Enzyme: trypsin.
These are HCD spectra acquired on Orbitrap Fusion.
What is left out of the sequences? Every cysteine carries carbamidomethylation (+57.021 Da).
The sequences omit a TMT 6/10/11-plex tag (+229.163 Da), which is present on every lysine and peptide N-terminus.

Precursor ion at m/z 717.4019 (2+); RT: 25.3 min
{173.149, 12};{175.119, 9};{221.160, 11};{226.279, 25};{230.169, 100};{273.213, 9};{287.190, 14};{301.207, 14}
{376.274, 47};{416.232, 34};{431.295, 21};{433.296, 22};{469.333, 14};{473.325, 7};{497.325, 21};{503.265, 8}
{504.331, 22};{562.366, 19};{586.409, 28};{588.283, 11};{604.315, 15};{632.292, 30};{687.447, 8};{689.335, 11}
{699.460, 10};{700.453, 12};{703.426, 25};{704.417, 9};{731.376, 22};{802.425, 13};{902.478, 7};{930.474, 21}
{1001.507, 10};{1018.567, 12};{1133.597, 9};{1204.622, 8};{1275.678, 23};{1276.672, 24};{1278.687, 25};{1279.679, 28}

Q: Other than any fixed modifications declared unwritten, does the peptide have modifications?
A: No, none to report.

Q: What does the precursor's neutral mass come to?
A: Taking the proton mass 1.00728 off the m/z and then multiplying by 2 gives 1432.789 Da.

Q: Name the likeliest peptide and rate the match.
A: ADSEVAQAGK 0.99

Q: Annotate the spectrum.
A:
ion	m/z
y1	376.274
y2	433.296
y3	504.331
y5	703.426
y8	1018.567
y9	1133.597
b1	301.207
b2	416.232
b3	503.265
b5	731.376
b7	930.474
b8	1001.507
a1	273.213
a7	902.478
tag ion	230.169

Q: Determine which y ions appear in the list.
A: y1, y2, y3, y5, y8 and y9.